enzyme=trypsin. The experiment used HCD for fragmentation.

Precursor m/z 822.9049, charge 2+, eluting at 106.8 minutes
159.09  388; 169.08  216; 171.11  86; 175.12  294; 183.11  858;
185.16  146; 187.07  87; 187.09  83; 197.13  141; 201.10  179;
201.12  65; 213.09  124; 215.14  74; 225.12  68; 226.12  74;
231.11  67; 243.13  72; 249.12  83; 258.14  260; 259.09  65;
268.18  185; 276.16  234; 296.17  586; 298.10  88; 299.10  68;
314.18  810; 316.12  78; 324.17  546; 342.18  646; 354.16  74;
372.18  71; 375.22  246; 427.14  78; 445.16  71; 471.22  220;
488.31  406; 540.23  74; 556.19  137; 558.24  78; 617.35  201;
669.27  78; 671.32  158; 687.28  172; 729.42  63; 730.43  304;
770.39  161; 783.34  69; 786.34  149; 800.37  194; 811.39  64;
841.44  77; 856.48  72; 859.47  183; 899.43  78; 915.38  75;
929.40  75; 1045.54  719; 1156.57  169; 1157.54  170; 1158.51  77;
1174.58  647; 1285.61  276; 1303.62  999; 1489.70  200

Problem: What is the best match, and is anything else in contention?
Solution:
#1 (+42.01)-LWEEGEELELVEK (99%)

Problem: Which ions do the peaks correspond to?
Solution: 159.09 = W immonium; 187.07 = int EG; 215.14 = int EL-CO; 225.12 = int EL-H2O; 243.13 = int EL; 258.14 = y2-H2O+; 259.09 = int EE; 276.16 = y2+; 314.18 = a2+; 324.17 = b2-H2O+; 342.18 = b2+; 354.16 = int EEL-H2O; 372.18 = int EEL; 375.22 = y3+; 445.16 = int EEGE; 471.22 = b3+; 488.31 = y4+; 617.35 = y5+; 730.43 = y6+; 786.34 = b6+; 859.47 = y7+; 1045.54 = y9+; 1156.57 = y10-H2O+; 1157.54 = y10-NH3+; 1174.58 = y10+; 1285.61 = y11-H2O+; 1303.62 = y11+; 1489.70 = y12+

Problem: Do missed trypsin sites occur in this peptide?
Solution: Count: 0.